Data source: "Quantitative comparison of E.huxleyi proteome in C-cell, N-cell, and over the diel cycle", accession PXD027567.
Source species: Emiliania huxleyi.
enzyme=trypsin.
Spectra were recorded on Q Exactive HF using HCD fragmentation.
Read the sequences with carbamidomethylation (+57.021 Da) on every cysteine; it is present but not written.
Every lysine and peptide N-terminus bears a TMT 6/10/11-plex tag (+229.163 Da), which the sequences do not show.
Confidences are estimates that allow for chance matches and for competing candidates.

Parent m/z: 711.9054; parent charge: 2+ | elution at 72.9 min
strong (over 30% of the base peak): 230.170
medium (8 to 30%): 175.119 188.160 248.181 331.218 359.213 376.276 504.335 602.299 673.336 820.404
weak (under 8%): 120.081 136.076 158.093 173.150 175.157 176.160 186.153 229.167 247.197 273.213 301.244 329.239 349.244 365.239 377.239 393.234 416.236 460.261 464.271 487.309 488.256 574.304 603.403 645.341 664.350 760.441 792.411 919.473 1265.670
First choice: EENAFVQK
Confidence in the match: high
Could also be: none close
Theoretical neutral mass: 1421.7920 Da
Precursor error: +3.0 ppm
Bond coverage: 7 of 7
Protein: Uncharacterized protein (EMIHUDRAFT_435860, R1EC27)
Position in protein: 110-117
Measured neutral mass: 1421.796 Da
Residues the ladder does not order: none
Peaks accounted for: 120.081: imm. F; 230.170: whole tag; 331.218: a1; 359.213: b1; 376.276: y1; 460.261: a2; 487.309: y2-NH3; 488.256: b2; 504.335: y2; 574.304: a3; 602.299: b3; 603.403: y3; 645.341: a4; 673.336: b4; 792.411: a5; 820.404: b5; 919.473: b6